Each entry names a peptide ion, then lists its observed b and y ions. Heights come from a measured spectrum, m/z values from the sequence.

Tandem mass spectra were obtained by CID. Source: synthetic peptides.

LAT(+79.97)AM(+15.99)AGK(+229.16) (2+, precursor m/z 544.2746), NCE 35
- 185.128 [3] b(2)
- 326.189 [5] y(4)^2
- 361.707 [4] y(5)^2
- 366.142 [12] b(3)
- 376.276 [37] y(1)
- 433.297 [79] y(2)
- 437.180 [11] b(4)
- 452.214 [3] y(6)^2
- 487.733 [20] y(7)^2
- 504.334 [100] y(3)
- 584.215 [25] b(5)
- 651.370 [77] y(4)
- 655.252 [7] b(6)
- 712.274 [3] b(7)
- 722.407 [14] y(5)
- 903.421 [2] y(6)

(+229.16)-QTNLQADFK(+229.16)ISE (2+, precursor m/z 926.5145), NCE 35
- 358.229 [9] b(1)
- 459.276 [5] b(2)
- 573.319 [14] b(3)
- 583.816 [1] y(8)^2
- 686.403 [13] b(4)
- 705.434 [10] y(4)
- 752.930 [67] b(9)^2
- 809.472 [55] b(10)^2
- 814.462 [21] b(5)
- 852.503 [100] y(5)
- 885.499 [11] b(6)
- 967.530 [13] y(6)
- 1000.526 [69] b(7)
- 1038.567 [20] y(7)
- 1147.594 [8] b(8)
- 1166.625 [13] y(8)
- 1279.710 [9] y(9)
- 1393.752 [7] y(10)
- 1494.800 [16] y(11)

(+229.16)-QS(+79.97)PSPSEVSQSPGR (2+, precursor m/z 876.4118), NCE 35
- 329.193 [6] y(3)
- 358.229 [7] b(1)
- 365.696 [1] y(7)^2
- 416.225 [5] y(4)
- 430.217 [3] y(8)^2
- 473.733 [4] y(9)^2
- 522.259 [2] y(10)^2
- 525.227 [14] b(2)
- 544.284 [7] y(5)
- 565.775 [2] y(11)^2
- 614.302 [4] y(12)^2
- 622.280 [5] b(3)
- 631.316 [19] y(6)
- 697.801 [2] y(13)^2
- 709.312 [7] b(4)
- 730.384 [22] y(7)
- 806.365 [9] b(5)
- 859.427 [74] y(8)
- 893.397 [3] b(6)
- 946.459 [4] y(9)
- 1022.439 [3] b(7)
- 1043.512 [28] y(10)
- 1121.508 [10] b(8)
- 1130.544 [2] y(11)
- 1208.540 [2] b(9)
- 1227.596 [100] y(12)
- 1336.598 [3] b(10)
- 1394.595 [3] y(13)
- 1423.630 [2] b(11)
- 1577.705 [4] b(13)

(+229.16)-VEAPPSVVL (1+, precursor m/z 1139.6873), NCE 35
- 329.239 [3] b(1)
- 458.281 [39] b(2)
- 514.324 [1] y(5)
- 529.318 [71] b(3)
- 611.376 [89] y(6)
- 626.371 [13] b(4)
- 682.413 [6] y(7)
- 723.424 [1] b(5)
- 810.456 [21] b(6)
- 811.456 [3] y(8)
- 909.524 [80] b(7)
- 1008.593 [100] b(8)

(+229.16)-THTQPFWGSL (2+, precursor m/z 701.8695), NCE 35
- 219.134 [2] y(2)
- 276.155 [1] y(3)
- 331.218 [12] b(1)
- 397.722 [5] b(5)^2
- 462.235 [22] y(4)
- 468.277 [13] b(2)
- 471.256 [53] b(6)^2
- 536.764 [2] y(9)^2
- 564.295 [52] b(7)^2
- 569.324 [26] b(3)
- 592.806 [100] b(8)^2
- 609.303 [3] y(5)
- 636.322 [60] b(9)^2
- 697.383 [4] b(4)
- 706.356 [37] y(6)
- 794.436 [3] b(5)
- 834.414 [5] y(7)
- 935.462 [3] y(8)
- 941.504 [51] b(6)
- 1072.521 [1] y(9)
- 1127.583 [4] b(7)
- 1184.605 [1] b(8)

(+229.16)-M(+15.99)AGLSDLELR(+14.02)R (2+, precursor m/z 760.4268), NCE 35
- 345.236 [3] y(2)
- 350.727 [1] y(5)^2
- 377.206 [4] b(1)
- 408.240 [2] y(6)^2
- 448.243 [3] b(2)
- 458.320 [20] y(3)
- 505.264 [2] b(3)
- 536.809 [3] y(9)^2
- 572.328 [6] y(10)^2
- 587.362 [4] y(4)
- 618.348 [4] b(4)
- 673.371 [15] b(10)^2
- 700.446 [100] y(5)
- 705.380 [10] b(5)
- 815.473 [3] y(6)
- 820.407 [67] b(6)
- 902.505 [3] y(7)
- 933.491 [3] b(7)
- 1015.589 [2] y(8)
- 1062.534 [22] b(8)
- 1072.611 [4] y(9)
- 1143.648 [5] y(10)
- 1175.618 [6] b(9)
- 1345.735 [21] b(10)

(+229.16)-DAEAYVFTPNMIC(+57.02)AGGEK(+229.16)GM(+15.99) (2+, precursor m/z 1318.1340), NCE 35
- 416.234 [7] b(2)
- 545.277 [26] b(3)
- 580.333 [6] y(3)
- 616.314 [43] b(4)
- 706.830 [1] y(11)^2
- 709.375 [3] y(4)
- 755.357 [4] y(12)^2
- 766.397 [5] y(5)
- 779.377 [75] b(5)
- 805.881 [6] y(13)^2
- 823.418 [8] y(6)
- 878.446 [100] b(6)
- 879.415 [29] y(14)^2
- 894.455 [9] y(7)
- 928.949 [3] y(15)^2
- 1010.481 [8] y(16)^2
- 1025.514 [80] b(7)
- 1045.999 [4] y(17)^2
- 1054.486 [34] y(8)
- 1110.521 [5] y(18)^2
- 1126.562 [93] b(8)
- 1146.039 [14] y(19)^2
- 1167.570 [19] y(9)
- 1207.100 [23] b(18)^2
- 1223.615 [3] b(9)
- 1235.611 [46] b(19)^2
- 1298.610 [6] y(10)
- 1337.657 [7] b(10)
- 1412.653 [7] y(11)
- 1468.698 [13] b(11)
- 1509.706 [94] y(12)
- 1581.782 [12] b(12)
- 1610.754 [37] y(13)
- 1741.813 [5] b(13)
- 1757.822 [37] y(14)
- 1812.850 [7] b(14)
- 1856.891 [16] y(15)
- 1869.871 [3] b(15)

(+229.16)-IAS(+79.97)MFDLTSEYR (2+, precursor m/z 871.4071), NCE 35
- 338.182 [16] y(2)
- 343.254 [14] b(1)
- 384.698 [1] y(6)^2
- 414.291 [10] b(2)
- 442.211 [2] y(7)^2
- 467.225 [3] y(3)
- 515.746 [3] y(8)^2
- 554.257 [6] y(4)
- 581.290 [2] b(3)
- 655.305 [12] y(5)
- 664.765 [3] y(10)^2
- 700.284 [7] y(11)^2
- 712.330 [5] b(4)
- 768.389 [100] y(6)
- 859.399 [4] b(5)
- 883.416 [10] y(7)
- 974.426 [20] b(6)
- 1030.484 [8] y(8)
- 1087.510 [5] b(7)
- 1161.525 [26] y(9)
- 1188.557 [2] b(8)
- 1275.589 [2] b(9)
- 1328.523 [5] y(10)
- 1399.560 [6] y(11)
- 1404.632 [4] b(10)
- 1567.695 [3] b(11)

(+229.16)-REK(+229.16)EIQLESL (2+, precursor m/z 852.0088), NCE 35
- 386.271 [4] b(1)
- 515.314 [4] b(2)
- 557.853 [6] b(5)^2
- 621.882 [58] b(6)^2
- 678.424 [39] b(7)^2
- 742.945 [100] b(8)^2
- 786.461 [42] b(9)^2
- 831.446 [2] y(7)
- 872.572 [2] b(3)
- 1001.614 [8] b(4)
- 1114.698 [5] b(5)
- 1188.704 [7] y(8)
- 1242.757 [5] b(6)
- 1317.746 [3] y(9)
- 1355.841 [3] b(7)
- 1484.884 [1] b(8)

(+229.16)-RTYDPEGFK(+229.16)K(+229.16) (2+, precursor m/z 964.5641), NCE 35
- 376.276 [1] y(1)
- 386.271 [1] b(1)
- 650.382 [1] b(3)
- 733.534 [1] y(2)
- 765.409 [97] b(4)
- 776.930 [1] b(9)^2
- 880.602 [1] y(3)
- 937.624 [11] y(4)
- 991.505 [4] b(6)
- 1163.719 [100] y(6)